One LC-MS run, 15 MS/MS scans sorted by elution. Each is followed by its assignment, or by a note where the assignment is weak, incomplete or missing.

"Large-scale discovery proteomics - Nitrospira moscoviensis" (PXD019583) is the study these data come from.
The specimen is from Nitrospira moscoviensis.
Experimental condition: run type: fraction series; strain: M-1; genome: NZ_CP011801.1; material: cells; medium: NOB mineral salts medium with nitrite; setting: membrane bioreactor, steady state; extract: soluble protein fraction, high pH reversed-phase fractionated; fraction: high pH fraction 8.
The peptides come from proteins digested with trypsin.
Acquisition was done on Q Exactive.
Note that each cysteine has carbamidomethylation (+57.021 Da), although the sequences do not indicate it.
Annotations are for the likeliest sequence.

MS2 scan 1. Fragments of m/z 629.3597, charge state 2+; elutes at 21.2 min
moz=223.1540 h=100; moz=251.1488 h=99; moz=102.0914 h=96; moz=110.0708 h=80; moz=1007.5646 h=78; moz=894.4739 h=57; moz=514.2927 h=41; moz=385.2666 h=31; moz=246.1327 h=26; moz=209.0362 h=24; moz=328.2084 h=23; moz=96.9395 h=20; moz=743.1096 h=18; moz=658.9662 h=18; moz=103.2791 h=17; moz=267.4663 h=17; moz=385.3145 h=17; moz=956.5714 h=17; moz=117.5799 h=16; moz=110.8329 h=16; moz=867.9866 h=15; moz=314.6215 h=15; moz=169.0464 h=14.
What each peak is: 110.0708 imm H | 223.1540 a2 | 251.1488 b2 | 894.4739 y8 | 1007.5646 y9
Possible identities: {"HLIAQGVQHVR": "tentative"}

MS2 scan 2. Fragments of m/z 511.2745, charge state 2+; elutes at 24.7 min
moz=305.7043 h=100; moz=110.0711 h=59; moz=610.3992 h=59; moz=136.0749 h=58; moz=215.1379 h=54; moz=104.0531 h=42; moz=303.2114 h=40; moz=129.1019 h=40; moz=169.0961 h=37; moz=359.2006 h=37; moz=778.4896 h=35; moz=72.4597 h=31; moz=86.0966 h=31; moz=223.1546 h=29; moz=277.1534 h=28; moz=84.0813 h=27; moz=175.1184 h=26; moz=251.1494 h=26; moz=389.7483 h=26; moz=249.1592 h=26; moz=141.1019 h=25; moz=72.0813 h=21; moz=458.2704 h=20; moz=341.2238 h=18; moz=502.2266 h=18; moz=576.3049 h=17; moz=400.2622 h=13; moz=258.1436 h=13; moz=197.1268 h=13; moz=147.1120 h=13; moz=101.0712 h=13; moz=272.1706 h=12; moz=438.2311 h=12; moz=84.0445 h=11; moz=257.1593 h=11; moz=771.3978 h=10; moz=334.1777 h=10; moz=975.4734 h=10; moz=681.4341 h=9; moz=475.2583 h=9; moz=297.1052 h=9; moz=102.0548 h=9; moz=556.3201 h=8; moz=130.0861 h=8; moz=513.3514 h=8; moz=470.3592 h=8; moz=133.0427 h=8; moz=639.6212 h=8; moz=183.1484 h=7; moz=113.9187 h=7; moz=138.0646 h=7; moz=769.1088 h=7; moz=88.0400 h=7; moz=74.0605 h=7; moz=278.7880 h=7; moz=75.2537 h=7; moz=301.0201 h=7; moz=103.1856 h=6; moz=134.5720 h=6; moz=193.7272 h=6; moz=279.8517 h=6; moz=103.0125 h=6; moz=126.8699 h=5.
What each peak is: 84.0445 imm Q-NH3 | 84.0813 imm K-NH3 | 86.0966 imm L/I | 101.0712 imm Q | 110.0711 imm H | 129.1019 y1-H2O | 130.0861 y1-NH3 | 136.0749 imm Y | 147.1120 y1 | 223.1546 a2 | 251.1494 b2 | 257.1593 y2-H2O | 258.1436 y2-NH3 | 334.1777 LYG internal | 438.2311 y3 | 771.3978 y6
Possible identities: {"HLYGIYQK": "fairly confident"}
Monoisotopic mass: 1020.5393 Da | Precursor error: -4.7 ppm | Explained intensity: 30% | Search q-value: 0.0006 | Residues the ladder does not order: H1-L2, Y3-I5, Y6-Q7

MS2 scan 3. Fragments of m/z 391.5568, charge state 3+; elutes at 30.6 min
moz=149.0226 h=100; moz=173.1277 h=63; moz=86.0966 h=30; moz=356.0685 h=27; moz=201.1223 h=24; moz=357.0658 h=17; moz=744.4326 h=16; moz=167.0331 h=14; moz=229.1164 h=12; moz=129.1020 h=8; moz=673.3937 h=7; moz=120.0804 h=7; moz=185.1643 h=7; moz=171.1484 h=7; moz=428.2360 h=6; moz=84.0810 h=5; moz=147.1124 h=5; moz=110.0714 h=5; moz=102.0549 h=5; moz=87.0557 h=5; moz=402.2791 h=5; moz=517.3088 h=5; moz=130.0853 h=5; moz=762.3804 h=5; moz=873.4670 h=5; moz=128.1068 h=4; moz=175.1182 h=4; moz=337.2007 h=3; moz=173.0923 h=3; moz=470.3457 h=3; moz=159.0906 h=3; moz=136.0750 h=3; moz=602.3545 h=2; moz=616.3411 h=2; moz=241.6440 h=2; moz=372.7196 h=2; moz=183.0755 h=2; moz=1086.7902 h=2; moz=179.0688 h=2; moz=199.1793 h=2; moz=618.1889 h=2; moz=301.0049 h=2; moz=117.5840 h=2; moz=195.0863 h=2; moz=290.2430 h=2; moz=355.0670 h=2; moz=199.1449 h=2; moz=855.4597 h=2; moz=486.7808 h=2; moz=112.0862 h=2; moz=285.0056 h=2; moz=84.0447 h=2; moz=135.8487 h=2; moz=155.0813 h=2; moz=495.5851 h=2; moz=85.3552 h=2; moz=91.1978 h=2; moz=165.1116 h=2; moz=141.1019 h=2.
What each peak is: 84.0447 imm E-H2O | 84.0810 imm K-NH3 | 86.0966 imm L/I | 102.0549 imm E | 112.0862 imm R-NH3 | 129.1020 y1-H2O | 130.0853 y1-NH3 | 147.1124 y1 | 173.1277 a2 | 201.1223 b2 | 337.2007 y6²⁺ | 372.7196 y7²⁺ | 402.2791 y3 | 428.2360 y8-H2O²⁺ | 486.7808 y9²⁺ | 517.3088 y4 | 673.3937 y6 | 744.4326 y7 | 855.4597 y8-H2O | 873.4670 y8
Possible identities: {"SIVEAGVDRVK": "confident"}
Monoisotopic mass: 1171.6561 Da | Precursor error: -6.4 ppm | Explained intensity: 43% | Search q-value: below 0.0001 | Residues the ladder does not order: S1-I2, G6-V7, R9-V10

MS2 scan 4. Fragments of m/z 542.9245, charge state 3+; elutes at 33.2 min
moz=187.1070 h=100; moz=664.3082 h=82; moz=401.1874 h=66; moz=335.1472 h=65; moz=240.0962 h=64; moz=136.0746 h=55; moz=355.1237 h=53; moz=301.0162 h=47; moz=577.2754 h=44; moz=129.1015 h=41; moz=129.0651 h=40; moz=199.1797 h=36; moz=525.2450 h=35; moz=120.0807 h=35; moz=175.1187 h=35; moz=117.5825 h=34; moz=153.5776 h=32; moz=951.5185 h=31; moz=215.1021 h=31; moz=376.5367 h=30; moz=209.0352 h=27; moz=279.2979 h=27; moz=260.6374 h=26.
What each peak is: 175.1187 y1 | 240.0962 b2-NH3 | 335.1472 y2 | 355.1237 b3-NH3 | 401.1874 y6²⁺ | 577.2754 y4 | 664.3082 y5
Possible identities: {"QQDVALNGHSLECR": "fairly confident"}
Monoisotopic mass: 1625.7580 Da | Precursor error: -3.9 ppm | Explained intensity: 39% | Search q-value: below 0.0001 | Residues the ladder does not order: Q1-G8, L11-E12

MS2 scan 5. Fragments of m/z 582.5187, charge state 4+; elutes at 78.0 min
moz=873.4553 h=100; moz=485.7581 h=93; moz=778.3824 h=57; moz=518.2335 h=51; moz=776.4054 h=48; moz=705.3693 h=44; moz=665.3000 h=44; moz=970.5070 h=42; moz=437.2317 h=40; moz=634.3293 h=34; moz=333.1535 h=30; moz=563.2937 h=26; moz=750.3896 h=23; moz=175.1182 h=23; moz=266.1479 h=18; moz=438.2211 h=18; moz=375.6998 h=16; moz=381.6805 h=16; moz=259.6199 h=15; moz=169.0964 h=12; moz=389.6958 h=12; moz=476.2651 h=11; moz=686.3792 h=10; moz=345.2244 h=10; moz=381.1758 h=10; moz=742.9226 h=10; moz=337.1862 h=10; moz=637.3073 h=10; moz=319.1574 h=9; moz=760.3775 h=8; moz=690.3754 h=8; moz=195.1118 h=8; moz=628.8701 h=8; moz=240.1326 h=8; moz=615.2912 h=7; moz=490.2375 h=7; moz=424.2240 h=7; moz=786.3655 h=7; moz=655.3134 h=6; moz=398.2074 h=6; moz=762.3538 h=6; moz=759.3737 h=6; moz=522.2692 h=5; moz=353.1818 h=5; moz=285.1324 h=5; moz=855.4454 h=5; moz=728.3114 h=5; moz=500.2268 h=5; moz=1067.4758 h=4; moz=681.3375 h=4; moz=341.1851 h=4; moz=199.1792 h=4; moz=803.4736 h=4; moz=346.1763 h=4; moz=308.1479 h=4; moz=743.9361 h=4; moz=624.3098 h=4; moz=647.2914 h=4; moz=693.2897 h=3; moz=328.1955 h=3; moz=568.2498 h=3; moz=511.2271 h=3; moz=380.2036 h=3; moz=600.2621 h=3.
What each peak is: 175.1182 y1 | 259.6199 b4²⁺ | 319.1574 y5-H2O²⁺ | 490.2375 y4-H2O | 500.2268 b4-H2O | 518.2335 b4 | 637.3073 y5-H2O | 655.3134 y5 | 665.3000 b13-H2O²⁺ | 728.3114 y13²⁺ | 759.3737 b7 | 762.3538 b15-H2O²⁺ | 786.3655 y6 | 1067.4758 y9
Possible identities: {"MKEEAAVLAGEMSGHMFFADR": "fairly confident"}
Monoisotopic mass: 2326.0544 Da | Precursor error: -3.8 ppm | Explained intensity: 19% | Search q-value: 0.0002 | Residues the ladder does not order: M1-E4, A5-V7, A9-M12, S13-H15, F17-D20

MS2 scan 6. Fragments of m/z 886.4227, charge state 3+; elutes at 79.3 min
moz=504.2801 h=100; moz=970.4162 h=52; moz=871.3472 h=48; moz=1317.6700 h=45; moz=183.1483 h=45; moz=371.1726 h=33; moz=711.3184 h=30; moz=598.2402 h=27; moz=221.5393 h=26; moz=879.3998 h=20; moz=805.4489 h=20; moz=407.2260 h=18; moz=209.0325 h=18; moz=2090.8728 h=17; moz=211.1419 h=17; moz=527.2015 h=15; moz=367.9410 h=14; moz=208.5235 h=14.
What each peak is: 183.1483 PI-CO internal | 211.1419 PI internal | 371.1726 PIC internal | 407.2260 y3 | 504.2801 y4 | 527.2015 b4 | 598.2402 b5 | 711.3184 b6 | 805.4489 y7 | 871.3472 b7 | 970.4162 b8 | 1317.6700 y12
Possible identities: {"CTHQAICVPICPTGAWLSTPPYK": "fairly confident"}
Monoisotopic mass: 2656.2600 Da | Precursor error: -5.2 ppm | Explained intensity: 81% | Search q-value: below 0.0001 | Residues the ladder does not order: C1-Q4, P9-C11, P12-W16, L17-T19, P21-K23

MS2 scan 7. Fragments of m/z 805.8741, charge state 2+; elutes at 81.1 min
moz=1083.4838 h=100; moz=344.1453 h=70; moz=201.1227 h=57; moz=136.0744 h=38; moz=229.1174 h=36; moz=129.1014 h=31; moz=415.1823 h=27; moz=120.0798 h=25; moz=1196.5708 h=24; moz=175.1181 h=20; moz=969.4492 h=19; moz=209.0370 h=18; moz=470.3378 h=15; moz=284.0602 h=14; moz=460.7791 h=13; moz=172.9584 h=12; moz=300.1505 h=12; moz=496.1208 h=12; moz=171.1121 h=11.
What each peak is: 120.0798 imm F | 171.1121 LG internal | 175.1181 y1 | 201.1227 a2 | 229.1174 b2 | 344.1453 b3 | 415.1823 b4 | 969.4492 y8 | 1083.4838 y10 | 1196.5708 y11
Possible identities: {"DIDALGGEMNAFTTR": "fairly confident"}
Monoisotopic mass: 1609.7406 Da | Precursor error: -4.3 ppm | Explained intensity: 70% | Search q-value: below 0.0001 | Residues the ladder does not order: D1-I2, E8-T14

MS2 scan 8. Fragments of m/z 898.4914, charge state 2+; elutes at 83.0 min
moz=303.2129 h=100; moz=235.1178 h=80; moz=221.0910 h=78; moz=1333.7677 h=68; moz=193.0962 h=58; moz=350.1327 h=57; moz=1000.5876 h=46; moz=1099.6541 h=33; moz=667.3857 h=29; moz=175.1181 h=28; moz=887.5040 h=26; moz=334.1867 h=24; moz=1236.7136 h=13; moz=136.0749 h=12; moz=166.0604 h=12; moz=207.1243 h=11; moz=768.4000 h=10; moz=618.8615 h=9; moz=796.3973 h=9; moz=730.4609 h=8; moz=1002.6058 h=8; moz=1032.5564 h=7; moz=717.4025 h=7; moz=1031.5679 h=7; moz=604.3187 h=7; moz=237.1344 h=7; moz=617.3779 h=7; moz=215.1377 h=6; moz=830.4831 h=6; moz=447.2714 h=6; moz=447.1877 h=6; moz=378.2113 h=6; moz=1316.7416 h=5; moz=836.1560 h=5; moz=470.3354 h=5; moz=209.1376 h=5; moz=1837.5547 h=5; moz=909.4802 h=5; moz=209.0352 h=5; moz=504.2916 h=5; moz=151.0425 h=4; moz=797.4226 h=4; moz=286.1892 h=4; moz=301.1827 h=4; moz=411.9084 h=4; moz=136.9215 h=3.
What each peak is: 136.0749 imm Y | 175.1181 y1 | 193.0962 a2 | 207.1243 PH-CO internal | 209.1376 HV-CO internal | 221.0910 b2 | 235.1178 PH internal | 237.1344 HV internal | 286.1892 y2-NH3 | 303.2129 y2 | 334.1867 PHV internal | 350.1327 b3 | 447.2714 IPHV internal | 504.2916 PHVIG internal | 604.3187 y4 | 617.3779 PHVIGL internal | 618.8615 y10²⁺ | 667.3857 y11²⁺ | 717.4025 y5 | 768.4000 a7 | 796.3973 b7 | 830.4831 y6 | 887.5040 y7 | 909.4802 b8 | 1000.5876 y8 | 1099.6541 y9 | 1236.7136 y10 | 1316.7416 y11-NH3 | 1333.7677 y11
Possible identities: {"GYEIPHVIGLLWDKR": "confident"}
Monoisotopic mass: 1794.9781 Da | Precursor error: -5.5 ppm | Explained intensity: 88% | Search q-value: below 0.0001 | Residues the ladder does not order: G1-Y2, W12-D13

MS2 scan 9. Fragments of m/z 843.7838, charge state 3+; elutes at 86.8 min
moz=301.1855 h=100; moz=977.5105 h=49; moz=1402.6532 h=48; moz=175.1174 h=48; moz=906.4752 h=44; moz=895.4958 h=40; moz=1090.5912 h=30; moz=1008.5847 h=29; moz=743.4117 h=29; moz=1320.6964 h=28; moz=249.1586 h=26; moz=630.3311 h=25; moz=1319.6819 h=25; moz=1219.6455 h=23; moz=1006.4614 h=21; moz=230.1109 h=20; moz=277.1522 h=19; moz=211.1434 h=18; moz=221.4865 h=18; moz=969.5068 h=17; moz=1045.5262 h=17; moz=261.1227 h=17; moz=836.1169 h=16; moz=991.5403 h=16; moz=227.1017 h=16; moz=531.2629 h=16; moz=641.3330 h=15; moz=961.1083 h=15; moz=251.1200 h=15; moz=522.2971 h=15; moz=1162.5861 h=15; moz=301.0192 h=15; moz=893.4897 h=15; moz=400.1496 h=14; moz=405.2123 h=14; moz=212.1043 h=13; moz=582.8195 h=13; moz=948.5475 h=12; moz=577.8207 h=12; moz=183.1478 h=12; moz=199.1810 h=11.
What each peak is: 175.1174 y1 | 405.2123 b7-H2O²⁺ | 531.2629 y4 | 630.3311 y5 | 743.4117 y6 | 906.4752 y7 | 969.5068 b9 | 977.5105 y8 | 991.5403 b18-NH3²⁺ | 1090.5912 y9 | 1319.6819 y11 | 1320.6964 y11 isotope
Possible identities: {"QRADDKLAALQTQLAYLVNQNR": "fairly confident"}
Monoisotopic mass: 2528.3459 Da | Precursor error: -6.5 ppm | Explained intensity: 35% | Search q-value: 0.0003 | Residues the ladder does not order: Q1-A9, L10-Q11, T12-Q13, N19-N21

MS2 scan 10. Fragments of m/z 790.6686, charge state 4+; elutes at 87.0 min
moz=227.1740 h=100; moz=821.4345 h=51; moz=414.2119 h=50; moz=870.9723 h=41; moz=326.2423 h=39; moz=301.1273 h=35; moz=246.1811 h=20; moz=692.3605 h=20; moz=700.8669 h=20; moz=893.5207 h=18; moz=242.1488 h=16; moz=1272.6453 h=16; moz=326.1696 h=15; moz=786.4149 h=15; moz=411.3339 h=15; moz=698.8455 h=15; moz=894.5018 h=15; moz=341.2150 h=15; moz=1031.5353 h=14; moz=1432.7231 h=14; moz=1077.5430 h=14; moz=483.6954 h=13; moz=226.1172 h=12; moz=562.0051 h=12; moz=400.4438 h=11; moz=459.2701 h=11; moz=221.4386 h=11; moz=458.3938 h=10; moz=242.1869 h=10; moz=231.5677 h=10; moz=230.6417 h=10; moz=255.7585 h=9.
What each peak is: 227.1740 b2 | 242.1488 VAA internal | 242.1869 LK internal | 246.1811 y2 | 326.2423 b3 | 341.2150 VVAA internal | 692.3605 y13-NH3²⁺ | 700.8669 y13²⁺ | 786.4149 parent-NH3⁴⁺ | 821.4345 y16²⁺ | 870.9723 y17²⁺ | 893.5207 y8 | 1272.6453 y12
Possible identities: {"ILVLTSYAEDNTVVAAVQNGAHGYALKDVK": "fairly confident"}
Monoisotopic mass: 3158.6612 Da | Precursor error: -5.0 ppm | Explained intensity: 57% | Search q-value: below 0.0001 | Residues the ladder does not order: L4-V13, A15-V17, N19-H22, G23-D28, V29-K30

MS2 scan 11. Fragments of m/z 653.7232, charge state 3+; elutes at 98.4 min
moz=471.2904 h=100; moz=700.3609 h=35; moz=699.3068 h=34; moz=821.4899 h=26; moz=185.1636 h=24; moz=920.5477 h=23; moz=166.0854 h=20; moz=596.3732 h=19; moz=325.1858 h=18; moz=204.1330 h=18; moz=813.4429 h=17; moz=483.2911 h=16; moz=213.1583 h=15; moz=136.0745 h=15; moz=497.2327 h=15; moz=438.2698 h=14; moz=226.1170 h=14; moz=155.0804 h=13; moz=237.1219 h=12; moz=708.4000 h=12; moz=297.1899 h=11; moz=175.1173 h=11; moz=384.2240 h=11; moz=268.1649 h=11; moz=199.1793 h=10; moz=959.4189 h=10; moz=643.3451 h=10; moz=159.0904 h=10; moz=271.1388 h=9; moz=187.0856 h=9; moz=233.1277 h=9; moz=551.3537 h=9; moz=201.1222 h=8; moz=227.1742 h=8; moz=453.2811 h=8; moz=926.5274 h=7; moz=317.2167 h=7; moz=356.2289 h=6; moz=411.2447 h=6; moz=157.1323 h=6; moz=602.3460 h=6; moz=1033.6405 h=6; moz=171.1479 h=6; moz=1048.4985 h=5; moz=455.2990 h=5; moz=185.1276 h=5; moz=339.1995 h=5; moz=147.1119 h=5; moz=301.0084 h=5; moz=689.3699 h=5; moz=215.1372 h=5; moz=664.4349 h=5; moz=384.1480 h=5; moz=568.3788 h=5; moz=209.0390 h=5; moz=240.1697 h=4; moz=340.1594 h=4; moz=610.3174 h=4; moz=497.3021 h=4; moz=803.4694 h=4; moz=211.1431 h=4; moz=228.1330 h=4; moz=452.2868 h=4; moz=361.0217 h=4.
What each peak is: 147.1119 y1 | 155.0804 PG internal | 185.1636 a2 | 199.1793 IL-CO internal | 204.1330 y2 | 211.1431 IP internal | 213.1583 b2 | 226.1170 PGA internal | 227.1742 IL internal | 228.1330 LGG internal | 268.1649 IPG internal | 271.1388 GGGV internal | 317.2167 y3 | 325.1858 PGAV internal | 339.1995 IPGA internal | 356.2289 y4-H2O | 384.2240 b5 | 438.2698 PGAVI internal | 455.2990 a6 | 471.2904 y5 | 483.2911 b6 | 551.3537 PGAVIL internal | 568.3788 a7 | 596.3732 b7 | 643.3451 y7 | 700.3609 y8 | 803.4694 b10-H2O | 813.4429 y9 | 821.4899 b10 | 920.5477 b11 | 926.5274 y10 | 1033.6405 b12
Possible identities: {"VLGGGVIPGAVILIGGDPGIGK": "confident"}
Monoisotopic mass: 1958.1564 Da | Precursor error: -4.4 ppm | Explained intensity: 64% | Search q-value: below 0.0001 | Residues the ladder does not order: V1-L2, P8-A10, G16-D17, P18-G19

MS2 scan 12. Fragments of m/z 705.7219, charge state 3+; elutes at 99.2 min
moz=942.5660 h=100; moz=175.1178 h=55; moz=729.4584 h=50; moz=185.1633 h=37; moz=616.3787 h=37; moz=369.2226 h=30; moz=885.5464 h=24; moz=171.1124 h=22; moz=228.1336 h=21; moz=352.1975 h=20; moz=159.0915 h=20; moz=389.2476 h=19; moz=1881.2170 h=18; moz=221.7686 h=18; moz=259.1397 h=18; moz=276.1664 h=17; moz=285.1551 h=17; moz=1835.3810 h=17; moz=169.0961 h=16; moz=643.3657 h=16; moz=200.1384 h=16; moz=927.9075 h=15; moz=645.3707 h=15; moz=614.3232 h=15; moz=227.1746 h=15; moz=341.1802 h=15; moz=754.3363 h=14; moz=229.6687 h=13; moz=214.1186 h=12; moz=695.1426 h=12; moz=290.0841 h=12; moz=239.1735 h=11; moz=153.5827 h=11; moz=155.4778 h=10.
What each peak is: 175.1178 y1 | 200.1384 LN-CO internal | 214.1186 NV internal | 227.1746 LL internal | 228.1336 LN internal | 259.1397 y2-NH3 | 276.1664 y2 | 389.2476 y3 | 616.3787 y5 | 729.4584 y6 | 885.5464 y8 | 942.5660 y9
Possible identities: {"GSGQLLYGPSNVGGVLNLITR": "fairly confident"}
Monoisotopic mass: 2114.1484 Da | Precursor error: -2.1 ppm | Explained intensity: 51% | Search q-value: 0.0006 | Residues the ladder does not order: G1-V12, G14-V15, N17-L18

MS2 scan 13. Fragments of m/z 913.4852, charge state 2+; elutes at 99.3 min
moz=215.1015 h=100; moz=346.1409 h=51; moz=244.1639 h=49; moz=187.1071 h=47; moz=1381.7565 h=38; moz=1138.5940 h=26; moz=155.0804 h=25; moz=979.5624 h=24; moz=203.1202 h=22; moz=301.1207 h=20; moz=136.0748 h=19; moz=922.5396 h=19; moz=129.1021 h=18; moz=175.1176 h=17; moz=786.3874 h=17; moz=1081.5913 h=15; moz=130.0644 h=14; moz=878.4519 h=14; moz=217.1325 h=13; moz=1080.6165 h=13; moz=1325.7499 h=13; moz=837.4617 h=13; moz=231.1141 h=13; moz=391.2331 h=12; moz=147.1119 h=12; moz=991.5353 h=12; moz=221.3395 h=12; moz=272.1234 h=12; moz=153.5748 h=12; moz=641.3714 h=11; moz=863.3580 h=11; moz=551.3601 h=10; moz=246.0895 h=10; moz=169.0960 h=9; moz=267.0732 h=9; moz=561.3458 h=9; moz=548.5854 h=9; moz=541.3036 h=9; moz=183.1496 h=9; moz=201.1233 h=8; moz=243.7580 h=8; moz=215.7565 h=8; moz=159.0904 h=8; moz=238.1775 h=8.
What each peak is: 129.1021 y1-H2O | 147.1119 y1 | 155.0804 GP internal | 187.1071 a2 | 203.1202 VM-CO internal | 215.1015 b2 | 231.1141 VM internal | 244.1639 y2 | 346.1409 b3 | 391.2331 y3 | 641.3714 y5 | 922.5396 y8 | 979.5624 y9 | 1080.6165 y10 | 1381.7565 y13
Possible identities: {"DVMVGPFTGPLAHLFPK": "confident"}
Monoisotopic mass: 1824.9597 Da | Precursor error: -2.1 ppm | Explained intensity: 56% | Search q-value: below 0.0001 | Residues the ladder does not order: D1-V2, G5-F7, P10-A12, H13-L14

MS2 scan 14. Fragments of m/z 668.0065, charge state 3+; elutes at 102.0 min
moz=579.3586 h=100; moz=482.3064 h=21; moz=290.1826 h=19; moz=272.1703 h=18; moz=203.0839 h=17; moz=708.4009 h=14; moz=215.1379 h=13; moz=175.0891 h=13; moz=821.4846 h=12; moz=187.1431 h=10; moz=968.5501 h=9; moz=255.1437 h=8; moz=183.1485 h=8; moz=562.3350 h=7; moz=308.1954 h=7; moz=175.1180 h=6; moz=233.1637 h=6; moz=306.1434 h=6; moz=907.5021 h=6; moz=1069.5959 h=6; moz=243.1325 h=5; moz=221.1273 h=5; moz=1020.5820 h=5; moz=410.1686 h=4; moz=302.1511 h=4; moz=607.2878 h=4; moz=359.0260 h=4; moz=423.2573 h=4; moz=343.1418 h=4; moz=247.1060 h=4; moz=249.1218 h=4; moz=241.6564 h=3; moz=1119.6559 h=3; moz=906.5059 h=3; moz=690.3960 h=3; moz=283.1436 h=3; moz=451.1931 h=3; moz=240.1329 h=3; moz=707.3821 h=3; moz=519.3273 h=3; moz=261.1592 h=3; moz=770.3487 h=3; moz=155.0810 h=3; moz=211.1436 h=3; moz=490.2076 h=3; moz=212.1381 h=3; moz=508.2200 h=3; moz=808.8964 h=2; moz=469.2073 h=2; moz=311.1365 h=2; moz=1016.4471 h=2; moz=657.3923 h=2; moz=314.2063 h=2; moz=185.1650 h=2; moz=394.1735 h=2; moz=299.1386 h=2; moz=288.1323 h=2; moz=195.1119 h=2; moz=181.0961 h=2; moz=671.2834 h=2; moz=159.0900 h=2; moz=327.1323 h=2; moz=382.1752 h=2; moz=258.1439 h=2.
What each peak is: 175.0891 a2 | 175.1180 y1 | 183.1485 PI-CO internal | 195.1119 PP internal | 203.0839 b2 | 211.1436 PI internal | 215.1379 LE-CO internal | 221.1273 TF-CO internal | 233.1637 FL-CO internal | 240.1329 AVS-H2O internal | 241.6564 y4²⁺ | 243.1325 LE internal | 249.1218 TF internal | 255.1437 y2-NH3 | 258.1439 AVS internal | 261.1592 FL internal | 272.1703 y2 | 283.1436 FY-CO internal | 288.1323 SAF-H2O internal | 290.1826 y5²⁺ | 299.1386 YY-CO internal | 302.1511 b3 | 306.1434 SAF internal | 308.1954 PPI internal | 311.1365 FY internal | 327.1323 YY internal | 382.1752 AFY internal | 469.2073 SAFY internal | 482.3064 y4 | 562.3350 y5-NH3 | 579.3586 y5 | 607.2878 b6 | 690.3960 y6-H2O | 708.4009 y6 | 770.3487 b7 | 821.4846 y7 | 968.5501 y8 | 1016.4471 b9-H2O | 1069.5959 y9
Possible identities: {"MAVSAFYYTFLEPPIPR": "confident"}
Monoisotopic mass: 2001.0070 Da | Precursor error: -4.7 ppm | Explained intensity: 81% | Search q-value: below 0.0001 | Residues the ladder does not order: M1-A2, S4-F6, P14-I15

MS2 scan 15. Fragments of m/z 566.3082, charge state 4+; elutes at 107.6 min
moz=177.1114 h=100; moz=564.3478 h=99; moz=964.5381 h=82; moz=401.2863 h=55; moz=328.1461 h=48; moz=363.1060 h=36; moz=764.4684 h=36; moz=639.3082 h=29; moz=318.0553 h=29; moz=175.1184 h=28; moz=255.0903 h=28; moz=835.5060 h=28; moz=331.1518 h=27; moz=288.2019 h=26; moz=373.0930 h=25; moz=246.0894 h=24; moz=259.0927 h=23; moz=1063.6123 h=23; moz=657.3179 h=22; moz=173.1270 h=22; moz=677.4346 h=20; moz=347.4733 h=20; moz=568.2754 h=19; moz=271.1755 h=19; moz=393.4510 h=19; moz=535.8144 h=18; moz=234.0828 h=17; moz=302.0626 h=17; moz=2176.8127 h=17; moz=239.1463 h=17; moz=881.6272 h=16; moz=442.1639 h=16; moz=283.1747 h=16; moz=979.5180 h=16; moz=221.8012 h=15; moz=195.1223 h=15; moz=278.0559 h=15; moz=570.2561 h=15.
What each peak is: 175.1184 y1 | 246.0894 MN internal | 271.1755 y2-NH3 | 288.2019 y2 | 401.2863 y3 | 564.3478 y4 | 568.2754 b7-H2O | 639.3082 b8-H2O | 657.3179 b8 | 677.4346 y5 | 764.4684 y6 | 835.5060 y7 | 964.5381 y8 | 1063.6123 y9
Possible identities: {"LGEGTGAALAMNLVEASLYILR": "fairly confident"}
Monoisotopic mass: 2261.2090 Da | Precursor error: -2.3 ppm | Explained intensity: 47% | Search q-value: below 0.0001 | Residues the ladder does not order: L1-A8, L9-L13